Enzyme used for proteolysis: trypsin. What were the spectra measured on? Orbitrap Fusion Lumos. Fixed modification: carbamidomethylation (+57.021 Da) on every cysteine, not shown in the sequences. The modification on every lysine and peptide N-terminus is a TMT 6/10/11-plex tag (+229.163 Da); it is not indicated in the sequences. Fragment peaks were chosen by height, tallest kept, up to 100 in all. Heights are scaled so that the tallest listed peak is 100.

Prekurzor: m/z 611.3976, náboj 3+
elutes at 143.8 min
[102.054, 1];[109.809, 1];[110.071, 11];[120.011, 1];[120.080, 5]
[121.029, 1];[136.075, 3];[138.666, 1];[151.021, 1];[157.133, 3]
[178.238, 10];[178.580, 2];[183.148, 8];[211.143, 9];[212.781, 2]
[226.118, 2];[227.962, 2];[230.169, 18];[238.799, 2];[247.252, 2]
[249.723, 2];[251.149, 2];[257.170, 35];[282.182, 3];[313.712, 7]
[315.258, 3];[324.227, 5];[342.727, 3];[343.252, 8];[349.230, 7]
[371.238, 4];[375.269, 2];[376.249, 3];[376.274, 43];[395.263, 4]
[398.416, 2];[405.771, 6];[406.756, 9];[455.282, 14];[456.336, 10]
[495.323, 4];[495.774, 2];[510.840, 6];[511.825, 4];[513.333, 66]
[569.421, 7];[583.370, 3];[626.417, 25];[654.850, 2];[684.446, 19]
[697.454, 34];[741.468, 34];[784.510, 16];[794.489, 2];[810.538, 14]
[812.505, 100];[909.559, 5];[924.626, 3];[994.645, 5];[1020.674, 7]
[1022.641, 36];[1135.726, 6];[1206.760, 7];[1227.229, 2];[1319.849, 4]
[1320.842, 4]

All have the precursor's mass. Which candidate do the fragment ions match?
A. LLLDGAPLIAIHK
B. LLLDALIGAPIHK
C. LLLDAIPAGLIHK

Answer: A

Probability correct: 99%
Peaks accounted for: 812.505 b6 | 513.333 y2 | 376.274 y1 | 1022.641 b8 | 257.170 y2++ | 741.468 b5 | 697.454 y4 | 626.417 y3 | 684.446 b4 | 230.169 cleaved tag | 784.510 a6 | 810.538 y5 | 110.071 Imm-H | 456.336 b2 | 211.143 internal-PL | 343.252 b1 | 183.148 internal-PL-CO | 1206.760 b10 | 349.230 y4++ | 569.421 b3 | 1020.674 y7 | 313.712 y3++ | 510.840 y7++ | 1135.726 b9 | 405.771 y5++ | 909.559 b7 | 324.227 internal-PLI | 994.645 a8 | 395.263 internal-APLI | 1320.842 b11 M+1 | 1319.849 b11 | 495.323 y2-H2O | 315.258 a1 | 282.182 internal-APL | 226.118 internal-GAP | 794.489 b6-H2O | 251.149 internal-IH